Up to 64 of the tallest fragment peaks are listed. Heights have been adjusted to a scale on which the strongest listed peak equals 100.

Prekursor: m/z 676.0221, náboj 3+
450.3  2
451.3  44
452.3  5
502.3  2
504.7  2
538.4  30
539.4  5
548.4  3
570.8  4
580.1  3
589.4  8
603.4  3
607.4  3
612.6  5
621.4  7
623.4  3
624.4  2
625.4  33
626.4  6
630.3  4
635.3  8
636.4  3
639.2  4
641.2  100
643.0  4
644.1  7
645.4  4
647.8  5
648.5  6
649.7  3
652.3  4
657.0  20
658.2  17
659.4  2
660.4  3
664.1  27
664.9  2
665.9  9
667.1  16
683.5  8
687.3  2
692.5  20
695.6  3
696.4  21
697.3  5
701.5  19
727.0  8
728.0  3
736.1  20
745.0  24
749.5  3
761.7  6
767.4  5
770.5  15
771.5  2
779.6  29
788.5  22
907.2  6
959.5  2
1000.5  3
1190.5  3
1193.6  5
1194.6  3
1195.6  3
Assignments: 451.3: y1 +K(+304.21), 538.4: y2 +S, 625.4: y3 +S, 696.4: y4 +A, 767.4: y5 +A, 635.3: y11^2, 1000.5: b10, 630.3: b13^2 +GTT, 665.9: b14^2 +A, 701.5: b15^2 +A, 745.0: b16^2 +S, 788.5: b17^2 +S, 749.5: y5-18, 641.2: y17-18^3, 652.3: b6-18, 657.0: b14-18^2, 692.5: b15-18^2, 736.1: b16-18^2, 779.6: b17-18^2, 452.3: y1+i, 539.4: y2+i, 626.4: y3+i, 697.3: y4+i
Best hit: SIHANFSSGVGTTAASSK(+304.21) (confidence 0.90)
Mods: a TMTpro tag on K18
Molecular formula: C80[13C]7H141N23[15N]2O30
Mass error: -0.3 ppm
Intensity explained: 67%
Bond coverage: 7 of 17
Organism: Homo sapiens
Neutral mass: 2025.044 Da

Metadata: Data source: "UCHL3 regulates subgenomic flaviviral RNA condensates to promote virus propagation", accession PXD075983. Sampled organism(s): Homo sapiens. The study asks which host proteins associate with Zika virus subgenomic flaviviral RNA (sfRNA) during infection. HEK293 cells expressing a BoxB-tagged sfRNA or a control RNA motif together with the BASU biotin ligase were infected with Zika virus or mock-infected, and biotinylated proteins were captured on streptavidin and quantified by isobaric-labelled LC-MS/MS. Digested with trypsin. Instrument and fragmentation method: Q Exactive HF, CID. Fragment masses are of low resolution, good to about 0.5 m/z.